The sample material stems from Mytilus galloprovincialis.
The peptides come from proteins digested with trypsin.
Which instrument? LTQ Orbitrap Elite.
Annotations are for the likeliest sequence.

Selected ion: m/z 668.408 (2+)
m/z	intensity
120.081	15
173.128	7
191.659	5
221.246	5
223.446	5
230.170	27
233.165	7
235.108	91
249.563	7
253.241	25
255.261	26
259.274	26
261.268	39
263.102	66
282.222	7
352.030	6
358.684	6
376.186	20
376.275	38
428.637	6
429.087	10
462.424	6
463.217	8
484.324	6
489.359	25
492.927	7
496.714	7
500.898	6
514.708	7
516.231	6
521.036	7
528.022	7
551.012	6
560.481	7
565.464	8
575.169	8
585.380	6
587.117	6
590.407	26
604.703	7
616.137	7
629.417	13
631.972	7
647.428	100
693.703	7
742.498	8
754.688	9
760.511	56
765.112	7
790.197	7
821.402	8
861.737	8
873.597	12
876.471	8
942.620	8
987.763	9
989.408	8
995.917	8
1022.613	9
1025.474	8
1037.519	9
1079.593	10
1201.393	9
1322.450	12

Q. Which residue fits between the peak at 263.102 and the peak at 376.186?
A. Gap of 113.084 observed, consistent with residue mass 113.084 for leucine or isoleucine (L/I).

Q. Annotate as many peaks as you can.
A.
376.275	y1
489.359	y2
590.407	y3
647.428	y4
760.511	y5
873.597	y6
263.102	b2
376.186	b3
463.217	b4
629.417	y4-H2O
742.498	y5-H2O
942.620	y7-H2O
235.108	a2
120.081	imm F
230.170	tag ion

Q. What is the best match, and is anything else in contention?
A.
1) DFLSLLGTLK(+229.16) (very high, 99%)

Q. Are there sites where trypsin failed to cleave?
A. The peptide contains none.

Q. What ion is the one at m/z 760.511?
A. The ion y5 accounts for m/z 760.511: the last 5 residues (LGTLK), charge 1+.